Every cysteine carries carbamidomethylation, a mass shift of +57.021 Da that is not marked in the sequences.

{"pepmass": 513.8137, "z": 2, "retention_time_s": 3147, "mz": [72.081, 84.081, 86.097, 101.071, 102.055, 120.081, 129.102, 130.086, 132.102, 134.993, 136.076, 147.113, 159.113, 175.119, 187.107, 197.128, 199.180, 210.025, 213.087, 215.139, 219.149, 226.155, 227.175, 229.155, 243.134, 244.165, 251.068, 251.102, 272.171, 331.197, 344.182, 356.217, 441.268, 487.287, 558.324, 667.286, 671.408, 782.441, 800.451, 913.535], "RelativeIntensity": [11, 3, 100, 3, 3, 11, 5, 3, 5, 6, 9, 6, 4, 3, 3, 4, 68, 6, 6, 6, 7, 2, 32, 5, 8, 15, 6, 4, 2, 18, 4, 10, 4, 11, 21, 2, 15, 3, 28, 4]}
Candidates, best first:
1. LLEIAGVSPK | firm, 99%
Modifications: none; Chemical formula: C47H83N11O14; Calculated mass: 1025.6121 Da; Error: +0.7 ppm; Cleavages seen: 8 of 9
Assignments: [(72.081, "imm V"), (84.081, "imm K-NH3"), (86.097, "imm L/I"), (102.055, "imm E"), (129.102, "y1-H2O"), (130.086, "y1-NH3"), (147.113, "y1"), (159.113, "internal VS-CO"), (187.107, "internal VS"), (199.180, "a2"), (215.139, "internal LE-CO"), (226.155, "y2-H2O"), (227.175, "b2"), (243.134, "internal LE"), (244.165, "y2"), (331.197, "y3"), (356.217, "b3"), (487.287, "y5"), (558.324, "y6"), (671.408, "y7"), (782.441, "y8-H2O"), (800.451, "y8"), (913.535, "y9")]

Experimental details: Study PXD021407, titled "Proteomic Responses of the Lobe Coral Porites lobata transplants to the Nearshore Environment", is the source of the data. In terms of species, the sample is from Porites lobata. Coral host S9 fraction in 6 M urea, centrifuged to remove zooxanthellae; reduced, alkylated, trypsin-digested; nanoLC C18 (5-35% acetonitrile, 90 min) on Q Exactive, top-20 DDA, triplicate injections, QC every 5th injection. Sample details: material: coral fragment; extract: host S9 post-mitochondrial protein fraction, tryptic digest. Proteolysis was carried out with trypsin. The mass spectrometer used was Q Exactive, with HCD as the fragmentation method.